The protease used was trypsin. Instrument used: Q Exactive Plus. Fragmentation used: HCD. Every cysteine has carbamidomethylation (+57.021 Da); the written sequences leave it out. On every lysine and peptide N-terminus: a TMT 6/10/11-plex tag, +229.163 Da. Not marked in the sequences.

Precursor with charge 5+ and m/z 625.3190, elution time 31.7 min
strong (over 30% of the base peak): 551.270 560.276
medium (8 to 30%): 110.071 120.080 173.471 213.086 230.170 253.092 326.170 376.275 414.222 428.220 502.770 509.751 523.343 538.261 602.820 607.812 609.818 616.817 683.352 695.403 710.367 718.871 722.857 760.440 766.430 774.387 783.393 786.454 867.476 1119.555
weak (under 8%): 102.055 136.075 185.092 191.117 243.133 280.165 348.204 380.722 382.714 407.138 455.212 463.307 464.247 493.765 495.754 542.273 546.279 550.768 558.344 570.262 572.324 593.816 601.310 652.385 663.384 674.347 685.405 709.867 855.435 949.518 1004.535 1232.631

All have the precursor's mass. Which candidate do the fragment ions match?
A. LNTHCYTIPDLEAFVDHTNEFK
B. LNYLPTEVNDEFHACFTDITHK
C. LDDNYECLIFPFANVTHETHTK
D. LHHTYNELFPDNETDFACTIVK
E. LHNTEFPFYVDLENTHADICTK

A, sequence LNTHCYTIPDLEAFVDHTNEFK. Counting the matched b and y ions gives 21 for A, 1 for B, 1 for C, 1 for D and 3 for E.

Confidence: confident
Peaks accounted for: 376.275 (y1), 523.343 (y2), 652.385 (y3), 766.430 (y4), 867.476 (y5), 1004.535 (y6), 502.770 (y6(2+)), 609.818 (y8(2+)), 683.352 (y9(2+)), 718.871 (y10(2+)), 783.393 (y11(2+)), 558.344 (b3), 695.403 (b4), 348.204 (b4(2+)), 855.435 (b5), 428.220 (b5(2+)), 509.751 (b6(2+)), 560.276 (b7(2+)), 1232.631 (b8), 616.817 (b8(2+)), 722.857 (b10(2+)), 493.765 (y6-18(2+)), 601.310 (y8-17(2+)), 674.347 (y9-18(2+)), 709.867 (y10-18(2+)), 774.387 (y11-18(2+)), 551.270 (b7-18(2+)), 607.812 (b8-18(2+)), 185.092 (int PD-28), 213.086 (int PD), 243.133 (int LE), 253.092 (int DH), 326.170 (int IPD), 455.212 (int PDLE), 102.055 (E immonium), 110.071 (H immonium), 120.080 (F immonium), 136.075 (Y immonium), 230.170 (intact tag), 710.367 (y10-18(2+) 13C)